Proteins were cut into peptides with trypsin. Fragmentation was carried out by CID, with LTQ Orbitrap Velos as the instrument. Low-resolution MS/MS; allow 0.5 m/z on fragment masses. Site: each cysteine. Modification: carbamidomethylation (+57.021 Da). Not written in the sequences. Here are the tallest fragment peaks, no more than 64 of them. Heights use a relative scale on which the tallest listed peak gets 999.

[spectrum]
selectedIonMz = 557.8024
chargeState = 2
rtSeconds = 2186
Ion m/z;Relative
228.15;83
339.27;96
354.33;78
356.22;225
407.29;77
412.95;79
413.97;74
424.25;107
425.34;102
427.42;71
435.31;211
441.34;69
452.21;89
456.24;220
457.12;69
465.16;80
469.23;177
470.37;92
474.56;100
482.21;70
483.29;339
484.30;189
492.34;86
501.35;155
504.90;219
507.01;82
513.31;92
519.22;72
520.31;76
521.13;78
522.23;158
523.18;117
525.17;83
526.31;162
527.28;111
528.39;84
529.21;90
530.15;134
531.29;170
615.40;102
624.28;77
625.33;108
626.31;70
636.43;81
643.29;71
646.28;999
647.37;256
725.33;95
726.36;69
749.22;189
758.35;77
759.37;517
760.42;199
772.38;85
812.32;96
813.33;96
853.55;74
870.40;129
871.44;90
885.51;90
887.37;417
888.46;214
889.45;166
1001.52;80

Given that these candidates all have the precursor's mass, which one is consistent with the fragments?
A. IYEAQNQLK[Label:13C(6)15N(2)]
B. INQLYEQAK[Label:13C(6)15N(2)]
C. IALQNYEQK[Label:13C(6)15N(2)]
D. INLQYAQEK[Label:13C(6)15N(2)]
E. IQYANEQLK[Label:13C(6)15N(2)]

Answer: B, INQLYEQAK[Label:13C(6)15N(2)].

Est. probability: 0.99
Fragment matches: {"b2": 228.15, "y3": 354.33, "b3": 356.22, "a4": 441.34, "b4-NH3": 452.21, "b4": 469.23, "y4": 483.29, "y8^2+": 501.35, "y5": 646.28, "y5 13C": 647.37, "y6": 759.37, "y6 13C": 760.42, "y7-NH3": 870.40, "y7": 887.37, "y7 13C": 888.46, "y8": 1001.52}